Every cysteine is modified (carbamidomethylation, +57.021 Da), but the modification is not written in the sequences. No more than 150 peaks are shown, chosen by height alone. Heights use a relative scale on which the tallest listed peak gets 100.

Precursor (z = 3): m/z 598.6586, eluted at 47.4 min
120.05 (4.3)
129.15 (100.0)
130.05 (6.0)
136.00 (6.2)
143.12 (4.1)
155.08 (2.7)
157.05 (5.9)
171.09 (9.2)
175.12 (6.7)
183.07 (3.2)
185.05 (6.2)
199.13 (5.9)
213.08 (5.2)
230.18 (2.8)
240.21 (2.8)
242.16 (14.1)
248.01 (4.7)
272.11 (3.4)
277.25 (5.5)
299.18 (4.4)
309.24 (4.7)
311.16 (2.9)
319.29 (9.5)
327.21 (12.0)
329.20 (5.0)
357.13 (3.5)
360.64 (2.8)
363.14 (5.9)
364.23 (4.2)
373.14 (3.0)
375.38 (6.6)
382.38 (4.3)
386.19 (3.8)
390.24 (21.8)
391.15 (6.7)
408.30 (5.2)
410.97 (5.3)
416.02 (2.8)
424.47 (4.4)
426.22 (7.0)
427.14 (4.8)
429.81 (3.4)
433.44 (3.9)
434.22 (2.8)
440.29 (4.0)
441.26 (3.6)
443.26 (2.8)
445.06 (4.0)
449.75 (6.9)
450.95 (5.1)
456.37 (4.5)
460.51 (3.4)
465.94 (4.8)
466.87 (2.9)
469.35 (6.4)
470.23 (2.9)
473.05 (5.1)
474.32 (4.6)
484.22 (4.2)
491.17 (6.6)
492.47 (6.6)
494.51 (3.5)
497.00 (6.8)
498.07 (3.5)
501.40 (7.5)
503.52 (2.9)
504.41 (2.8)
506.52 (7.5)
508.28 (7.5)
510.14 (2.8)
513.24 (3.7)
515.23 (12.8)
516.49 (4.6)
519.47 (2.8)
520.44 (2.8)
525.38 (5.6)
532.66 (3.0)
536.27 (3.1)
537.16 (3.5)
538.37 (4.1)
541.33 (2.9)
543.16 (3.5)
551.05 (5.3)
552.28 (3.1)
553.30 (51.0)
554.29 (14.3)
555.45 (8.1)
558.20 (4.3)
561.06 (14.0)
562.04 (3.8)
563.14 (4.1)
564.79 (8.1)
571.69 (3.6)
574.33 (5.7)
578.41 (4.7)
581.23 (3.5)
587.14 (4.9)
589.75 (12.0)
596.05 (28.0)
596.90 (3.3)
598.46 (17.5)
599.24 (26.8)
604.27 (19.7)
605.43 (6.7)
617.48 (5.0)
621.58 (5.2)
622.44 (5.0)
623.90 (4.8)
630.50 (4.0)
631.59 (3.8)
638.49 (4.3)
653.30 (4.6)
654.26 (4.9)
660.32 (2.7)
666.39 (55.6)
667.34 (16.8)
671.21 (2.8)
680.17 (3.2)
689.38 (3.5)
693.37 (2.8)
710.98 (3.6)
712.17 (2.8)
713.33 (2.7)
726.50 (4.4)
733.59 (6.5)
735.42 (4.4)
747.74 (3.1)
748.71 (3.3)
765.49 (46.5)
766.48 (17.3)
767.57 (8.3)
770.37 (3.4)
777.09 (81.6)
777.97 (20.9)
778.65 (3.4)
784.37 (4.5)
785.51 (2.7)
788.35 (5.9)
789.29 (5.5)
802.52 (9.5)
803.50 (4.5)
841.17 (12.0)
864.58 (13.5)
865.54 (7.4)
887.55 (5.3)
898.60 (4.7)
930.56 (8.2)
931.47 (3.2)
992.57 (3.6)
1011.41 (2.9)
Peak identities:
y1 +R	175.12
y3 +SG	319.29
y4 +A	390.24
y5 +Y	553.30
y6 +L	666.39
y7 +V	765.49
y8 +V	864.58
y11^2 +PTK	596.05
y14^2 +SCD	777.09
y15^2 +K	841.17
y15^3	561.06
b2 +LK	242.16
b5 +SCD	604.27
b7 +PT	802.52
b8 +K	930.56
b9^2 +V	515.23
b10^2 +V	564.79
y4 13C	391.15
y5 13C	554.29
b5 13C	605.43
y6 13C	667.34
y7 13C	766.48
b7 13C	803.50
y8 13C	865.54
b8 13C	931.47
Proposed sequence: LKSCDPTKVVLYASGR
How sure: 99%
Other possibilities: n/a
Mods: only the fixed ones
Elemental formula: C78H132N22O24S
Monoisotopic mass: 1792.9506 Da
Error: +1.9 ppm
Explained intensity: 41%
Backbone bonds with an ion: 11 of 15
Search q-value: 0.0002
Residues the ladder does not order: S3-D5, P6-T7, S14-G15

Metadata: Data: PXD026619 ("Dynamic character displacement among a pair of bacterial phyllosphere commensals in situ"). Species in the dataset: Rhizobium sp. Leaf68 and Sphingomonas sp. Leaf257. Enzyme used for proteolysis: trypsin. Spectra were acquired by HCD fragmentation; the instrument was Orbitrap Fusion. Fragment masses are of low resolution, good to about 0.5 m/z.